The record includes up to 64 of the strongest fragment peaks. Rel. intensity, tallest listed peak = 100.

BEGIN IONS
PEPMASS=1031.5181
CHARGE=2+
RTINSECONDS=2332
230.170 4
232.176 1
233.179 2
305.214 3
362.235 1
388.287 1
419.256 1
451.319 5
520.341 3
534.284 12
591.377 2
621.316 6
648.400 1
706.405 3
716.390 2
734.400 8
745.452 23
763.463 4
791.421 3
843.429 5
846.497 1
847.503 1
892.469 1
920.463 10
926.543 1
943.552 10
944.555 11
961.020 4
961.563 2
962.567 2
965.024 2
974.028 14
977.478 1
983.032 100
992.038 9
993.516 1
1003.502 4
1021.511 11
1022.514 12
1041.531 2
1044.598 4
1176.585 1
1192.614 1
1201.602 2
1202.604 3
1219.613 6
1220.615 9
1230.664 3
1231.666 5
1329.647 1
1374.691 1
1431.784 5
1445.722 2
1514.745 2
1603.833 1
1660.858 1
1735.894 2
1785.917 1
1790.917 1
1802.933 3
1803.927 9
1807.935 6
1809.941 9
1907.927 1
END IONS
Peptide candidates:
#1 [TMTpro]-GGDSIGETPTPGAS[Phospho]K[TMTpro] (near certain, 99%)
Modified residues: a TMTpro tag on the N-terminus, phosphorylation on S14 and a TMTpro tag on K15
Elemental formula: C72[13C]14H143N18[15N]4O33P
Precursor error: -2.9 ppm
Organism: Homo sapiens
Order not shown by the fragments: P9-T10, P11-S14
Peak assignments: {"305.214": "intact tag", "362.235": "b(1)", "419.256": "b(2)", "451.319": "y(1)", "520.341": "y(2)-H3PO4", "534.284": "b(3)", "591.377": "y(3)-H3PO4", "621.316": "b(4)", "648.400": "y(4)-H3PO4", "706.405": "a(5)", "716.390": "b(5)-H2O", "734.400": "b(5)", "745.452": "y(5)-H3PO4", "791.421": "b(6)", "843.429": "y(5)", "846.497": "y(6)-H3PO4", "847.503": "y(6)-H3PO4 M+1", "892.469": "a(7)", "920.463": "b(7)", "943.552": "y(7)-H3PO4", "944.555": "y(7)-H3PO4 M+1", "993.516": "a(8)", "1003.502": "b(8)-H2O", "1021.511": "b(8)", "1022.514": "parent-H2O^2+", "1041.531": "y(7)", "1044.598": "y(8)-H3PO4", "1201.602": "b(10)-H2O", "1219.613": "b(10)", "1220.615": "b(10) M+1", "1230.664": "y(10)-H3PO4"}

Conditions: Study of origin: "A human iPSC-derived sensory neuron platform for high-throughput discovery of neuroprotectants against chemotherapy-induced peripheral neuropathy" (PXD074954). The sample was obtained from Homo sapiens. Sample conditions: run type: fraction series; extract: Fe-NTA phosphopeptide enrichment; fraction: 23. Protease for the digest: trypsin. The measurements used Orbitrap Ascend as the mass spectrometer and HCD for fragmentation.